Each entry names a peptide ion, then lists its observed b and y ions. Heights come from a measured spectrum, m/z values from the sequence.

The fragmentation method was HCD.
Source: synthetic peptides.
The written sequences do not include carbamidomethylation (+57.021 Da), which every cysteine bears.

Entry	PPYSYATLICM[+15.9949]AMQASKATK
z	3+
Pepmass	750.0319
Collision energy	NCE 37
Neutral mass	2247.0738
147.1128, 35.7 y1
195.1128, 7.3 b2
248.1605, 27.8 y2
319.1976, 25.0 y3
358.1761, 29.8 b3
445.2082, 22.7 b4
447.2926, 16.8 y4
468.2526, 6.2 y9++
534.3246, 40.9 y5
605.3617, 38.8 y6
608.2715, 17.5 b5
621.7856, 4.8 y11++
679.3086, 48.4 b6
733.4203, 28.1 y7
734.8697, 5.4 y13++
780.3563, 85.3 b7
864.4608, 19.6 y8
893.4404, 100.0 b8
935.4979, 17.0 y9
1006.5244, 55.9 b9
1082.5333, 10.9 y10
1166.5551, 14.4 b10
1242.5640, 16.1 y11

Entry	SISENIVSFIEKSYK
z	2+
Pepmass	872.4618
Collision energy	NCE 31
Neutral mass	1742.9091
147.1128, 13.5 y1
201.1234, 46.9 b2
288.1554, 19.4 b3
310.1761, 13.5 y2
397.2082, 26.9 y3
417.1980, 7.6 b4
501.2687, 1.3 y8++
525.3031, 23.3 y4
531.2409, 22.9 b5
550.8030, 1.7 y9++
607.3450, 2.5 y10++
644.3250, 23.2 b6
654.3457, 25.9 y5
664.3665, 10.3 y11++
674.3614, 2.9 b12++
728.8878, 7.4 y12++
743.3934, 4.3 b7
767.4298, 17.7 y6
772.4037, 42.7 y13++
828.9458, 1.4 y14++
830.4254, 1.2 b8
914.4982, 23.4 y7
977.4938, 0.8 b9
1001.5302, 89.1 y8
1100.5986, 100.0 y9
1213.6827, 21.7 y10
1327.7256, 20.6 y11
1347.7155, 0.9 b12
1434.7474, 2.2 b13
1456.7682, 6.5 y12
1543.8003, 19.5 y13

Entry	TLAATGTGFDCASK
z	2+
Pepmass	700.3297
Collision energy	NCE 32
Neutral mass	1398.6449
147.1128, 12.1 y1
215.1390, 100.0 b2
234.1448, 8.0 y2
286.1761, 58.9 b3
305.1819, 6.2 y3
357.2133, 10.9 b4
458.2609, 3.6 b5
465.2126, 31.8 y4
515.2824, 2.0 b6
522.2267, 4.0 y10++
580.2396, 17.5 y5
727.3079, 10.3 y6
784.3294, 48.6 y7
885.3771, 24.4 y8
942.3986, 63.5 y9
1043.4463, 59.9 y10
1114.4834, 36.9 y11
1185.5205, 51.7 y12

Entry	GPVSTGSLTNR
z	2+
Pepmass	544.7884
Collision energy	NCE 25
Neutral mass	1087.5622
155.0815, 53.9 b2
175.1190, 3.2 y1
254.1499, 48.8 b3
289.1619, 4.2 y2
341.1819, 19.3 b4
390.2096, 10.4 y3
418.2170, 1.3 y8++
442.2296, 11.1 b5
467.7513, 2.0 y9++
499.2511, 3.9 b6
503.2936, 7.2 y4
516.2776, 13.5 y10++
586.2831, 1.7 b7
590.3256, 14.0 y5
647.3471, 59.4 y6
699.3672, 2.9 b8
748.3948, 42.3 y7
800.4149, 5.2 b9
835.4268, 100.0 y8
934.4952, 17.8 y9

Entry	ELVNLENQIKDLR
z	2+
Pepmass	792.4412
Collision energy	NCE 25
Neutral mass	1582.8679
175.1190, 12.2 y1
243.1339, 22.7 b2
288.2030, 100.0 y2
342.2024, 8.7 b3
403.2299, 14.6 y3
456.2453, 7.1 b4
531.3250, 11.3 y4
569.3293, 9.1 b5
621.8437, 29.0 y10++
644.4090, 6.4 y5
671.3779, 35.6 y11++
698.3719, 4.8 b6
727.9199, 19.9 y12++
772.4676, 6.4 y6
886.5105, 21.4 y7
940.4734, 2.8 b8
1015.5531, 34.2 y8
1053.5575, 5.9 b9
1128.6372, 17.2 y9
1242.6801, 26.7 y10
1296.6794, 54.3 b11
1341.7485, 7.2 y11
1409.7634, 4.7 b12

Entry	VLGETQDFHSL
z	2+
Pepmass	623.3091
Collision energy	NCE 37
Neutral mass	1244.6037
110.0706, 59.4 imm(H)
132.1019, 6.8 y1
213.1598, 74.3 b2
219.1339, 10.2 y2
270.1812, 30.4 b3
356.1928, 100.0 y3
503.2613, 29.5 y4
618.2882, 25.6 y5
746.3468, 17.3 y6
847.3945, 34.7 y7
1033.4585, 84.1 y9
1146.5426, 7.7 y10

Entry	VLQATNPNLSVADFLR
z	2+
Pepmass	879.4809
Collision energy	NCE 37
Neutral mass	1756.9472
175.1190, 17.0 y1
213.1598, 16.1 b2
288.2030, 3.8 y2
341.2183, 19.6 b3
412.2554, 3.4 b4
435.2714, 42.7 y3
513.3031, 0.7 b5
550.2984, 5.9 y4
566.3115, 3.0 y10++
621.3355, 13.7 y5
627.3461, 0.9 b6
720.4039, 9.2 y6
807.4359, 24.6 y7
920.5200, 11.5 y8
1034.5629, 9.5 y9
1131.6157, 100.0 y10
1245.6586, 24.9 y11
1346.7063, 23.8 y12
1417.7434, 16.4 y13
1545.8020, 3.4 y14

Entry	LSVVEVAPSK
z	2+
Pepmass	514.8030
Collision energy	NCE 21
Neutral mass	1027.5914
147.1128, 1.1 y1
201.1234, 44.2 b2
234.1448, 1.2 y2
300.1918, 17.9 b3
331.1976, 29.1 y3
365.2107, 3.6 y7++
399.2602, 19.5 b4
402.2347, 27.1 y4
414.7449, 35.2 y8++
458.2609, 5.4 y9++
501.3031, 27.2 y5
528.3028, 8.9 b5
627.3712, 9.0 b6
630.3457, 82.6 y6
698.4083, 9.7 b7
729.4141, 100.0 y7
828.4825, 66.0 y8
882.4931, 0.8 b9
915.5146, 36.8 y9

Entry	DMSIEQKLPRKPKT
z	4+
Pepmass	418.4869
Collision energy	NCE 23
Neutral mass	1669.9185
120.0655, 3.8 y1
247.0747, 4.0 b2
334.1067, 0.6 b3
363.7347, 0.6 y6++
365.9048, 1.0 y9+++
408.9189, 1.6 y10+++
420.2767, 1.6 y7++
446.6136, 5.6 y11+++
475.6243, 100.0 y12+++
484.3242, 0.6 y8++
517.9607, 0.6 b13+++
519.3044, 6.9 y13+++
548.3535, 1.6 y9++
612.8748, 10.2 y10++
669.4168, 0.7 y11++
712.9328, 0.5 y12++